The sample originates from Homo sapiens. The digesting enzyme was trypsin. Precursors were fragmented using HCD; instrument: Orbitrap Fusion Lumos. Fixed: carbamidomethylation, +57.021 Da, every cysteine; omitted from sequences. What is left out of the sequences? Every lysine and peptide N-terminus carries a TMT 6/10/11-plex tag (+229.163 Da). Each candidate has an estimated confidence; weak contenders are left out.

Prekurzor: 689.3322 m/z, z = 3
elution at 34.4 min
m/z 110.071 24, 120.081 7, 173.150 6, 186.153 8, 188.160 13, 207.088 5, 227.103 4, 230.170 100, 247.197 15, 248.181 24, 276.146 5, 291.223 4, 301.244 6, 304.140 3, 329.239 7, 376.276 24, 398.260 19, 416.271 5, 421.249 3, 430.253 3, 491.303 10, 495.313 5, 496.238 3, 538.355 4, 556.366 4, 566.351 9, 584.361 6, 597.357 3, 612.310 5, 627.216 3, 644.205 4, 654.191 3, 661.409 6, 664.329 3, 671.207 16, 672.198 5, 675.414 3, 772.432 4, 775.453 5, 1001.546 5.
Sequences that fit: {"VS(ph)PAHS(ph)PPENGLDK": 0.99}
Modifications: phosphorylation on S2 and phosphorylation on S6 | Formula: C78[13C]8H140N20[15N]2O32P2 | Calculated monoisotopic mass: 2064.9688 Da | Precursor mass error: +2.9 ppm | Share of listed intensity explained: 57% | Bond coverage: 8 of 13 | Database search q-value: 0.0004 | Order taken from the database: P3-A4, H5-P7, P8-E9, G11-L12
Explained peaks: 110.071 imm. H, 230.170 cleaved tag, 301.244 a1, 329.239 b1, 376.276 y1, 398.260 b2-H3PO4, 491.303 y2, 495.313 b3-H3PO4, 496.238 b2, 566.351 b4-H3PO4, 661.409 y4, 664.329 b4, 775.453 y5, 1001.546 y7